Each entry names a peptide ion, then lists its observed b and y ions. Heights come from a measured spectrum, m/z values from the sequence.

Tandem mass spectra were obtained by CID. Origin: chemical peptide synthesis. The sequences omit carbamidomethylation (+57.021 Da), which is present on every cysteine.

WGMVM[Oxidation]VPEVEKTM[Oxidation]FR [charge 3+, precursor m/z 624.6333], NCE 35
1403.67|2 "b12"
1302.62|2 "b11"
1251.64|5 "y10"
1174.53|11 "b10"
1152.57|46 "y9"
1055.52|12 "y8"
1045.48|29 "b9"
946.42|35 "b8"
926.48|42 "y7"
849.39|79 "b14++"
843.41|828 "y14++"
827.41|70 "y6"
817.37|33 "b7"
814.90|795 "y13++"
775.86|33 "b13++"
749.38|999 "y12++"
720.32|85 "b6"
699.84|925 "y11++"
698.37|52 "y5"
626.32|30 "y10++"
576.79|603 "y9++"
570.27|154 "y4"
528.26|45 "y8++"
474.22|145 "b4"
469.22|60 "y3"
463.74|246 "y7++"
414.21|19 "y6++"
375.15|152 "b3"
349.69|44 "y5++"
322.19|25 "y2"
244.11|156 "b2"
235.12|5 "y3++"
175.12|2 "y1"

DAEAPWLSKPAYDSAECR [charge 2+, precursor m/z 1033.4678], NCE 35
1891.82|4 "b17"
1879.86|1 "y16"
1750.82|2 "y15"
1731.79|25 "b16"
1679.78|69 "y14"
1602.74|6 "b15"
1582.73|14 "y13"
1531.71|2 "b14"
1444.67|134 "b13"
1396.65|112 "y12"
1329.65|14 "b12"
1283.57|307 "y11"
1196.54|164 "y10"
1166.58|12 "b11"
1095.55|7 "b10"
1068.44|999 "y9"
998.49|38 "b9"
971.39|38 "y8"
900.35|48 "y7"
870.40|80 "b8"
840.40|494 "y14++"
791.87|14 "y13++"
783.37|133 "b7"
766.36|17 "b14++"
737.29|78 "y6"
698.83|9 "y12++"
670.28|37 "b6"
665.33|3 "b12++"
642.29|19 "y11++"
622.26|308 "y5"
548.28|1 "b10++"
535.23|23 "y4"
484.20|63 "b5"
464.19|12 "y3"
387.15|12 "b4"
335.15|54 "y2"
316.11|11 "b3"

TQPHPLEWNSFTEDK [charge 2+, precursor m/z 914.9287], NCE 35
1682.74|23 "b14"
1599.74|146 "y13"
1567.72|24 "b13"
1502.69|23 "y12"
1438.68|17 "b12"
1365.63|759 "y11"
1337.63|28 "b11"
1268.58|23 "y10"
1190.56|9 "b10"
1155.50|44 "y9"
1103.53|46 "b9"
1026.45|126 "y8"
989.48|29 "b8"
864.40|18 "y14++"
841.88|60 "b14++"
840.37|63 "y7"
803.40|63 "b7"
800.38|999 "y13++"
784.36|34 "b13++"
751.85|43 "y12++"
726.33|54 "y6"
719.84|18 "b12++"
683.32|55 "y11++"
674.36|36 "b6"
669.32|34 "b11++"
639.30|29 "y5"
561.28|32 "b5"
552.27|8 "b9++"
495.25|6 "b8++"
492.23|29 "y4"
464.23|51 "b4"
402.21|6 "b7++"
391.18|51 "y3"
327.17|18 "b3"
262.14|8 "y2"

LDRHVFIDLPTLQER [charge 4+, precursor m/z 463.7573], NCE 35
1109.61|12 "b9"
996.53|34 "b8"
881.50|8 "b7"
869.97|1 "y14++"
839.45|16 "b14++"
812.45|1 "y13++"
768.42|33 "b6"
743.40|9 "y6"
734.40|2 "y12++"
710.90|22 "b12++"
654.36|97 "b11++"
646.35|52 "y5"
621.35|111 "b5"
616.34|2 "y10++"
603.84|48 "b10++"
580.31|13 "y14+++"
555.31|486 "b9++"
545.30|85 "y4"
542.80|17 "y9++"
522.28|333 "b4"
498.77|999 "b8++"
486.26|3 "y8++"
474.27|120 "b12+++"
441.25|110 "b7++"
436.58|68 "b11+++"
432.22|767 "y3"
402.89|301 "b10+++"
385.22|164 "b3"
384.71|225 "b6++"
372.21|26 "y6++"
370.54|2 "b9+++"
332.85|8 "b8+++"
323.68|1 "y5++"
311.18|229 "b5++"
304.16|181 "y2"
294.50|16 "b7+++"
273.16|38 "y4++"
261.64|79 "b4++"
256.81|4 "b6+++"
229.12|27 "b2"
216.61|12 "y3++"
207.79|17 "b5+++"
175.12|56 "y1"

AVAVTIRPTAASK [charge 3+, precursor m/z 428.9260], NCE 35
730.42|1 "y7"
711.45|2 "b7"
607.37|15 "y12++"
574.32|18 "y6"
557.83|999 "y11++"
555.35|2 "b6"
522.31|88 "y10++"
490.80|1 "b10++"
477.27|1 "y5"
472.78|92 "y9++"
455.28|1 "b9++"
442.27|8 "b5"
422.26|22 "y8++"
376.22|1 "y4"
365.71|3 "y7++"
356.23|24 "b7++"
341.22|21 "b4"
287.66|3 "y6++"
242.15|24 "b3"
239.14|1 "y5++"
234.14|1 "y2"
171.11|104 "b2"
147.11|1 "y1"

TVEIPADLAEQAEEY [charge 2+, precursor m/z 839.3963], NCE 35
1496.71|61 "b14"
1477.67|4 "y13"
1367.67|148 "b13"
1348.63|69 "y12"
1238.63|141 "b12"
1235.54|999 "y11"
1167.59|193 "b11"
1138.49|13 "y10"
1067.45|96 "y9"
1039.53|195 "b10"
952.43|93 "y8"
910.49|470 "b9"
768.30|413 "y6"
726.37|320 "b7"
639.26|187 "y5"
611.34|72 "b6"
540.30|15 "b5"
511.20|116 "y4"
443.25|347 "b4"
440.17|62 "y3"
330.17|206 "b3"
311.12|39 "y2"

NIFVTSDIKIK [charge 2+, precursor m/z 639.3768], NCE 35
1131.64|119 "b10"
1050.62|999 "y9"
1018.56|15 "b9"
903.55|577 "y8"
890.46|48 "b8"
804.48|794 "y7"
777.38|70 "b7"
703.43|227 "y6"
662.35|10 "b6"
616.40|87 "y5"
582.36|46 "y10++"
575.32|82 "b5"
566.32|10 "b10++"
525.81|822 "y9++"
501.38|192 "y4"
474.27|117 "b4"
452.28|5 "y8++"
402.74|18 "y7++"
388.29|51 "y3"
375.20|415 "b3"
260.20|42 "y2"
228.13|156 "b2"